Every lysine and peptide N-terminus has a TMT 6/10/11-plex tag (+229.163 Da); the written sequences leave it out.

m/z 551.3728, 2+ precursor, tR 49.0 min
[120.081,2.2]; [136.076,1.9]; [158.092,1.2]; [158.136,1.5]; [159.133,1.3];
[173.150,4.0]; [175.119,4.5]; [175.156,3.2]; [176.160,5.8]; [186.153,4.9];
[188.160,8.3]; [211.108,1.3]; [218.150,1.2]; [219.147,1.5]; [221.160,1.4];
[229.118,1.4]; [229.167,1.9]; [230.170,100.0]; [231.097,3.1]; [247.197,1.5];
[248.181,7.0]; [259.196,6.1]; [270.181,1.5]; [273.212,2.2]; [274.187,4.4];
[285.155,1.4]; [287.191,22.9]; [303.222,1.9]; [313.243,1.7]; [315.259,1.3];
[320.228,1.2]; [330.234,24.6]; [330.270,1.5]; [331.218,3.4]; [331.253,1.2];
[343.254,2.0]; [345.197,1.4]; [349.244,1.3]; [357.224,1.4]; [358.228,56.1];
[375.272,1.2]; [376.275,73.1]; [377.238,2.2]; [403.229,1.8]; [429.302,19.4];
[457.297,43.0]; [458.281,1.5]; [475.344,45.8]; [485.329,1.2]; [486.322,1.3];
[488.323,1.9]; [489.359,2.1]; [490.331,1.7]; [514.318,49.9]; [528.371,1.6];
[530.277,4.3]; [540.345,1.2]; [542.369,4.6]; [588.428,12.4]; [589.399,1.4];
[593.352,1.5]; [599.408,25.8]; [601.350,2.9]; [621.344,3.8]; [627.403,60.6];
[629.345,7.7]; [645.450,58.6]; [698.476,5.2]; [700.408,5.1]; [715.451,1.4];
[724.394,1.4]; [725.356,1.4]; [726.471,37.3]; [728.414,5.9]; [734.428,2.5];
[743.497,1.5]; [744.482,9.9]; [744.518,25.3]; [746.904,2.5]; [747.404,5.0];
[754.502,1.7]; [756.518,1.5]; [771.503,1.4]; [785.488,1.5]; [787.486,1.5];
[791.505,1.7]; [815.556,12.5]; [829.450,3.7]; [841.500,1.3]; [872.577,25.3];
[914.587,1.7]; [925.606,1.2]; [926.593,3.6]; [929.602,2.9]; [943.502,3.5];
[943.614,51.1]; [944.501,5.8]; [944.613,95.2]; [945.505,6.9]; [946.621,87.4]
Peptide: GAVGIVK, secure, 98%
Calculated mass: 1100.7323 Da; Mass error: -1.2 ppm; Share of listed intensity explained: 60%; Neutral mass: 1100.731 Da
Matched peaks: 376.28 y1 | 475.34 y2 | 588.43 y3 | 645.45 y4 | 744.52 y5 | 815.56 y6 | 287.19 b1 | 358.23 b2 | 457.30 b3 | 514.32 b4 | 627.40 b5 | 726.47 b6 | 259.20 a1 | 330.23 a2 | 429.30 a3 | 486.32 a4 | 599.41 a5 | 698.48 a6 | 542.37 prec-18^2 | 270.18 internal VGI | 230.17 whole tag

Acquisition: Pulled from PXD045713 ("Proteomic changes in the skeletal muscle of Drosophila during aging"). The biological source of the sample is Drosophila melanogaster. Experimental condition: run type: fraction series; strain: w1118; material: thorax (skeletal muscle), male; mixed conditions: age 1 week and 8 weeks; fraction: 2. Protein cleavage by trypsin. Fragmentation: HCD; instrument: Orbitrap Fusion.